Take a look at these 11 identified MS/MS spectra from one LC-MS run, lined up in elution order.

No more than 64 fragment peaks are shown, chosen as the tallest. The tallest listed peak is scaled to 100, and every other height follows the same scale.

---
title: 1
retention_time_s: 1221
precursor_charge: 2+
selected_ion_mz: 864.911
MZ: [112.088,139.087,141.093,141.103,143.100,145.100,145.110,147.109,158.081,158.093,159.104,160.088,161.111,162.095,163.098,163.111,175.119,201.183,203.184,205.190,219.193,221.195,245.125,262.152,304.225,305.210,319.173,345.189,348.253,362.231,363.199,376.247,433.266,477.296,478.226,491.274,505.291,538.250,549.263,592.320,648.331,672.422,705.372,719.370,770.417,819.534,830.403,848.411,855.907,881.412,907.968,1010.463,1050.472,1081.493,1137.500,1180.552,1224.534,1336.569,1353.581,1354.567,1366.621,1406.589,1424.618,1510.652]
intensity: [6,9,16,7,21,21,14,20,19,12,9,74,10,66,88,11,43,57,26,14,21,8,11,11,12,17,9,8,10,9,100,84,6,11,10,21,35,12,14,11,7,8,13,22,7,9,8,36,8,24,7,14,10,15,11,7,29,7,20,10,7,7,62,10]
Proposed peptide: (itraq8)-AESSSDEAVADTSR, secure
Calculated monoisotopic mass: 1727.8117 Da
Ion assignments: 175.119 = y1 +R; 262.152 = y2 +S; 363.199 = y3 +T; 478.226 = y4 +D; 549.263 = y5 +A; 648.331 = y6 +V; 719.370 = y7 +A; 848.411 = y8 +E; 1050.472 = y10 +SD; 1137.500 = y11 +S; 1224.534 = y12 +S; 1353.581 = y13 +E; 376.247 = b1 +(itraq8)-A; 505.291 = b2 +E; 592.320 = b3 +S; 881.412 = b6 +SSD; 1010.463 = b7 +E; 1081.493 = b8 +A; 1180.552 = b9 +V; 1366.621 = b11 +AD; 158.093 = y1-NH3; 245.125 = y2-NH3; 345.189 = y3-H2O; 830.403 = y8-H2O; 1336.569 = y13-NH3; 348.253 = a1; 477.296 = a2; 855.907 = prec-H2O++; 112.088 = imm. R-NH3; 305.210 = cleaved tag

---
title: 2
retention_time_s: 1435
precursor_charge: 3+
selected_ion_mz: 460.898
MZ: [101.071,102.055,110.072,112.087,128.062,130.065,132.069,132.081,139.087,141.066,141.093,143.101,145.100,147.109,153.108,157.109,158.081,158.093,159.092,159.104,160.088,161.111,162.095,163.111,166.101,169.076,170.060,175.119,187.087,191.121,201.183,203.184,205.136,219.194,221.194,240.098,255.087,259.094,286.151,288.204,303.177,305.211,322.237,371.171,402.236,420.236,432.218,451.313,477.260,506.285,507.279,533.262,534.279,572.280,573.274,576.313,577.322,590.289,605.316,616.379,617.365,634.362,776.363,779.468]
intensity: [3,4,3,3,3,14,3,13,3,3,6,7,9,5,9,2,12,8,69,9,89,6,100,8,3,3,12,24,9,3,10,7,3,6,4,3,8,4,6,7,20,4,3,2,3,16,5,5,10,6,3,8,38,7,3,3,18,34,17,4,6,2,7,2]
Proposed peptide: (itraq8)-DGGAWGTEQR, secure
Calculated monoisotopic mass: 1379.6736 Da
Ion assignments: 175.119 = y1 +R; 303.177 = y2 +Q; 432.218 = y3 +E; 533.262 = y4 +T; 590.289 = y5 +G; 776.363 = y6 +W; 420.236 = b1 +(itraq8)-D; 477.260 = b2 +G; 534.279 = b3 +G; 605.316 = b4 +A; 157.109 = y1-H2O; 158.093 = y1-NH3; 286.151 = y2-NH3; 572.280 = y5-H2O; 506.285 = a3; 577.322 = a4; 101.071 = imm. Q; 102.055 = imm. E; 112.087 = imm. R-NH3; 159.092 = imm. W; 305.211 = cleaved tag

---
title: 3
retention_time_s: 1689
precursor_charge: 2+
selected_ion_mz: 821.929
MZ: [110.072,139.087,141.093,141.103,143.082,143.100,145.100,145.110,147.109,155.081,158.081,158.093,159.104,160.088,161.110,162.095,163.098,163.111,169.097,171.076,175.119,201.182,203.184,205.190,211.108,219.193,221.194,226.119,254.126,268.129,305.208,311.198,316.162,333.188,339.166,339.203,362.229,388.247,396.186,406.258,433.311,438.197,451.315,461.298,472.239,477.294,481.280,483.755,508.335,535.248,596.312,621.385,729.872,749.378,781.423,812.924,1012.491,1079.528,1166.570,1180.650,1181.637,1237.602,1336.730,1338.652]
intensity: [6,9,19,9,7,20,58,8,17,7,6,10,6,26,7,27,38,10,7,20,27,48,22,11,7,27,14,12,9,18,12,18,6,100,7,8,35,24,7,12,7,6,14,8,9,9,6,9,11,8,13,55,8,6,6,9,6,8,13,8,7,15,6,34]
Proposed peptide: (itraq8)-TASGSSVTSLDGTR, probable
Calculated monoisotopic mass: 1641.8476 Da
Ion assignments: 175.119 = y1 +R; 333.188 = y3 +GT; 749.378 = y7; 1079.528 = y11; 1166.570 = y12 +S; 1237.602 = y13 +A; 406.258 = b1 +(itraq8)-T; 477.294 = b2 +A; 158.093 = y1-NH3; 316.162 = y3-NH3; 812.924 = prec-H2O++

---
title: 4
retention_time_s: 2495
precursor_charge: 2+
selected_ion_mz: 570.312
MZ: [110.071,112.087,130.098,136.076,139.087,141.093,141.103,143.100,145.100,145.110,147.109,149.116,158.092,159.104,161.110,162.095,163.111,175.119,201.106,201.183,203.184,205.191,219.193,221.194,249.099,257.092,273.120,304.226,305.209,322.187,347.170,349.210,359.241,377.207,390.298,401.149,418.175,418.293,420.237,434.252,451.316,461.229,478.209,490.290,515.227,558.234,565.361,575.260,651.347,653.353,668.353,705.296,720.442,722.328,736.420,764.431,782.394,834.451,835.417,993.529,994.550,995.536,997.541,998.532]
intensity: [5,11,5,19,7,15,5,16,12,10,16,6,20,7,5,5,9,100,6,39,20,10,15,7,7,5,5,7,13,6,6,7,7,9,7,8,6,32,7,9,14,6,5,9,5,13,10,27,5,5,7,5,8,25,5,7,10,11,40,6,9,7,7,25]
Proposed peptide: (itraq8)-IFPMGDR, probable
Calculated monoisotopic mass: 1138.6112 Da
Ion assignments: 175.119 = y1 +R; 347.170 = y3 +GD; 478.209 = y4 +M; 575.260 = y5 +P; 722.328 = y6 +F; 418.293 = b1 +(itraq8)-I; 565.361 = b2 +F; 158.092 = y1-NH3; 273.120 = y2-NH3; 558.234 = y5-NH3; 705.296 = y6-NH3; 390.298 = a1; 401.149 = int. PMGD; 112.087 = imm. R-NH3

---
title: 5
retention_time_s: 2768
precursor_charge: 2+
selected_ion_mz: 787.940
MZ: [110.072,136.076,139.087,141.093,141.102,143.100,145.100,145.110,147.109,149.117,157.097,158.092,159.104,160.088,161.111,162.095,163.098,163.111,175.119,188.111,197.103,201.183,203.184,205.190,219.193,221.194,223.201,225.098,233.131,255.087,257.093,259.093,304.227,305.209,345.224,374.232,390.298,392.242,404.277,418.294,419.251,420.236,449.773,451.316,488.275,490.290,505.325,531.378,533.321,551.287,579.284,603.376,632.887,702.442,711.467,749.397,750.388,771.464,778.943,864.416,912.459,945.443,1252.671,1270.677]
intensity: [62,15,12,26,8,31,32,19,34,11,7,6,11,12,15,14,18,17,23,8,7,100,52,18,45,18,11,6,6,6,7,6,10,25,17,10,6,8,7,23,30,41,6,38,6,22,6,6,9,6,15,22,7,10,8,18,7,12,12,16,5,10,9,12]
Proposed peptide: (itraq8)-NC(cam)IGDFLK(itraq8), secure
Calculated monoisotopic mass: 1573.8748 Da
Ion assignments: 451.316 = y1 +K(itraq8); 711.467 = y3 +FL; 419.251 = b1 +(itraq8)-N; 579.284 = b2 +C(cam); 864.416 = b5 +IGD; 490.290 = y6-NH3++; 551.287 = a2; 778.943 = prec-H2O++; 305.209 = cleaved tag
Looks chimeric with: (itraq8)-NALVSHLDGTTPVC(cam)EDIGR/3 at m/z 786.74, with 175.119 = y1; 345.224 = y3; 603.376 = b3; 702.442 = b4; 945.443 = y8

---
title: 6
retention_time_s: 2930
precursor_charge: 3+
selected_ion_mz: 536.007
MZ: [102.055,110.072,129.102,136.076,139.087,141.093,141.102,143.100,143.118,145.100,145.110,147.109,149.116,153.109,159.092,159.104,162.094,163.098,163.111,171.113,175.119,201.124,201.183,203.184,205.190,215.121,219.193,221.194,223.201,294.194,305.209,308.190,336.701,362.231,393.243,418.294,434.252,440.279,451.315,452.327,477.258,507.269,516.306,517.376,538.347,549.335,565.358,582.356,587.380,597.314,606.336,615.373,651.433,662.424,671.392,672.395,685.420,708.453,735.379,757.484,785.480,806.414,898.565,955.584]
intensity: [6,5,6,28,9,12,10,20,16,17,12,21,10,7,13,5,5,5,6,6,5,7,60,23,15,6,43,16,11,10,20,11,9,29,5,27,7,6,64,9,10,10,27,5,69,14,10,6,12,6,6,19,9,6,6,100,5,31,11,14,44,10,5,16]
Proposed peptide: (itraq8)-GPGVGLLGISK(itraq8), secure
Calculated monoisotopic mass: 1605.0075 Da
Ion assignments: 451.315 = y1 +K(itraq8); 538.347 = y2 +S; 651.433 = y3 +I; 708.453 = y4 +G; 362.231 = b1 +(itraq8)-G; 516.306 = b3 +PG; 615.373 = b4 +V; 672.395 = b5 +G; 785.480 = b6 +L; 898.565 = b7 +L; 955.584 = b8 +G; 565.358 = y9-H2O++; 587.380 = a4; 757.484 = a6; 143.118 = int. GL-CO; 171.113 = int. GL; 201.124 = int. IS; 305.209 = cleaved tag
Looks chimeric with: (itraq8)-SDVEAIFSK(itraq8)/3 at m/z 535.31, with 507.269 = b2; 606.336 = b3; 685.420 = y3; 735.379 = b4; 806.414 = b5

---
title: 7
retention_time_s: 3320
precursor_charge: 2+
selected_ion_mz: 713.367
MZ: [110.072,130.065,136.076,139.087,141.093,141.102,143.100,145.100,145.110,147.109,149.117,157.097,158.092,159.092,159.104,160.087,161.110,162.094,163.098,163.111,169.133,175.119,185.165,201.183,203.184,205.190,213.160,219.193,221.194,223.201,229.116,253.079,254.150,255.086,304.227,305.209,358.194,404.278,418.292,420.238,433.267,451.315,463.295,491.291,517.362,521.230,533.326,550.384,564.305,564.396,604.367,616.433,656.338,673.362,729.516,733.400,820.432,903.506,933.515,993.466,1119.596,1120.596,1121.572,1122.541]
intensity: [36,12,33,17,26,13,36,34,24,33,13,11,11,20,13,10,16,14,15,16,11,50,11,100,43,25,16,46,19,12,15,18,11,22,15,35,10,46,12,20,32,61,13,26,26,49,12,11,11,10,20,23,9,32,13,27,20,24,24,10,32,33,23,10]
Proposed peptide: (itraq8)-QMLLDWC(cam)R, probable
Calculated monoisotopic mass: 1424.7211 Da
Ion assignments: 175.119 = y1 +R; 521.230 = y3 +WC(cam); 993.466 = y7; 433.267 = b1 +(itraq8)-Q; 564.305 = b2 +M; 158.092 = y1-NH3; 159.092 = imm. W

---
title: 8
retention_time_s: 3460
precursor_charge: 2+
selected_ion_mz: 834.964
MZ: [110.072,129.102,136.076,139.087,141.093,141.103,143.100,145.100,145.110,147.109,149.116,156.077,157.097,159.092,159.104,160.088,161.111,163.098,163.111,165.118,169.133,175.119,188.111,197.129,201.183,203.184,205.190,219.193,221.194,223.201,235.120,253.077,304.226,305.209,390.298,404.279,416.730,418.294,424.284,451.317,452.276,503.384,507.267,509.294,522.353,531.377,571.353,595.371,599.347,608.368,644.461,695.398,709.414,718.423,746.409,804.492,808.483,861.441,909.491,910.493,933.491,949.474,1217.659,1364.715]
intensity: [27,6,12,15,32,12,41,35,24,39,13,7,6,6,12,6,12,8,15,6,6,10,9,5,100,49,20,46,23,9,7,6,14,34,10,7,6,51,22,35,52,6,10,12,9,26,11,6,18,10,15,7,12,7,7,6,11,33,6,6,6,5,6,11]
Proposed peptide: (itraq8)-FFFDVGSNK(itraq8), secure
Calculated monoisotopic mass: 1667.9133 Da
Ion assignments: 451.317 = y1 +K(itraq8); 709.414 = y4 +GSN; 808.483 = y5 +V; 1217.659 = y8 +FFD; 452.276 = b1 +(itraq8)-F; 599.347 = b2 +F; 746.409 = b3 +F; 861.441 = b4 +D; 424.284 = a1; 571.353 = a2; 718.423 = a3; 305.209 = cleaved tag

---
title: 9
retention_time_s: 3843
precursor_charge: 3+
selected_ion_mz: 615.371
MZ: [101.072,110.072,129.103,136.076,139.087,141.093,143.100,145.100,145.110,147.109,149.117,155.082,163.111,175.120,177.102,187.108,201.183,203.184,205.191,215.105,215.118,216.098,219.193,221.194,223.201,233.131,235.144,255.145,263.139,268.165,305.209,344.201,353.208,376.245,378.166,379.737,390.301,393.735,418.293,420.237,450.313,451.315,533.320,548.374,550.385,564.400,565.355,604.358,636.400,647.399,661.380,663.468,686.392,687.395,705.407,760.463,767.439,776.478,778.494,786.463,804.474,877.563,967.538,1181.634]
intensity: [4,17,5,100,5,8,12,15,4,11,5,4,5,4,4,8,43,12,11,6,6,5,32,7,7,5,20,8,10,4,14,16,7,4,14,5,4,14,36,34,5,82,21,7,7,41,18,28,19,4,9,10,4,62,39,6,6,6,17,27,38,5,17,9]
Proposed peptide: (itraq8)-DLATVYVDVLK(itraq8), secure
Calculated monoisotopic mass: 1843.0916 Da
Ion assignments: 451.315 = y1 +K(itraq8); 564.400 = y2 +L; 663.468 = y3 +V; 778.494 = y4 +D; 877.563 = y5 +V; 420.237 = b1 +(itraq8)-D; 533.320 = b2 +L; 604.358 = b3 +A; 705.407 = b4 +T; 804.474 = b5 +V; 967.538 = b6 +Y; 1181.634 = b8 +VD; 687.395 = b4-H2O; 786.463 = b5-H2O; 776.478 = a5; 235.144 = int. VY-CO; 263.139 = int. VY; 378.166 = int. YVD; 136.076 = imm. Y; 305.209 = cleaved tag

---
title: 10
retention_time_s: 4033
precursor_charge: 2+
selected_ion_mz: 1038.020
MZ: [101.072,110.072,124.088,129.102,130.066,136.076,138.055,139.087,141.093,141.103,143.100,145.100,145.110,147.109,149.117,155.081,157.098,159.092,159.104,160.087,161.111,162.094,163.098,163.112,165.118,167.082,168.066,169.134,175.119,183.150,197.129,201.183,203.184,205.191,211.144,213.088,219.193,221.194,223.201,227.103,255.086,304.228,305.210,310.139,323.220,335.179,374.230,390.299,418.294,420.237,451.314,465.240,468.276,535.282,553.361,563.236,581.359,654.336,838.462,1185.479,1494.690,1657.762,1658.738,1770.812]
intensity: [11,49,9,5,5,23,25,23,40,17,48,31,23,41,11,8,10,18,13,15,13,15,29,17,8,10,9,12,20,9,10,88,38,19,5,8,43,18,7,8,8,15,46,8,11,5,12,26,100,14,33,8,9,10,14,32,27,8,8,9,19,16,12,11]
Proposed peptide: (itraq8)-IYPVLGTYWDNC(cam)NR, probable
Calculated monoisotopic mass: 2074.0249 Da
Ion assignments: 175.119 = y1 +R; 563.236 = y4 +NC(cam)N; 1185.479 = y9; 1494.690 = y12 +PVL; 1657.762 = y13 +Y; 418.294 = b1 +(itraq8)-I; 581.359 = b2 +Y; 390.299 = a1; 553.361 = a2; 136.076 = imm. Y; 159.092 = imm. W

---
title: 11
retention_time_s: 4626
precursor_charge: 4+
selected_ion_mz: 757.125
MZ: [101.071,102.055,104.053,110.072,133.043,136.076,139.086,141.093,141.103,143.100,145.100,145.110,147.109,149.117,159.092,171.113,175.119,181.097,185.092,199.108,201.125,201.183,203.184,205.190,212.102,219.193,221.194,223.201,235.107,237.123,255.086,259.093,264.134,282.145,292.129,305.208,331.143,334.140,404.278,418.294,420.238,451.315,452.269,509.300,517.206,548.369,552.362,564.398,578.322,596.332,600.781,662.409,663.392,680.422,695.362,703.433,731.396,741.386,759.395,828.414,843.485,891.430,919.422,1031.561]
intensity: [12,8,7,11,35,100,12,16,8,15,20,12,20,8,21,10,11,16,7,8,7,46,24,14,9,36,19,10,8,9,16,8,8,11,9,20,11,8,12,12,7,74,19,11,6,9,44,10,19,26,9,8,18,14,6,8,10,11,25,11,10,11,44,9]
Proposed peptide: (itraq8)-FGSYC(cam)PTTC(cam)GIADFLSTYQTK(itraq8), probable
Calculated monoisotopic mass: 3024.4823 Da
Ion assignments: 451.315 = y1 +K(itraq8); 552.362 = y2 +T; 680.422 = y3 +Q; 843.485 = y4 +Y; 1031.561 = y6 +ST; 509.300 = b2 +(itraq8)-FG; 596.332 = b3 +S; 759.395 = b4 +Y; 919.422 = b5 +C(cam); 662.409 = y3-H2O; 663.392 = y3-NH3; 695.362 = y9-NH3++; 578.322 = b3-H2O; 741.386 = b4-H2O; 731.396 = a4; 891.430 = a5; 331.143 = int. C(cam)GI; 334.140 = int. ADF; 517.206 = int. PTTC(cam)G; 101.071 = imm. Q; 133.043 = imm. C(cam); 136.076 = imm. Y; 305.208 = cleaved tag

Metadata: Sample from Homo sapiens. Sample details: material: uterosacral ligament connective tissue. Proteolytic enzyme: trypsin. The instrument in this experiment was Q Exactive.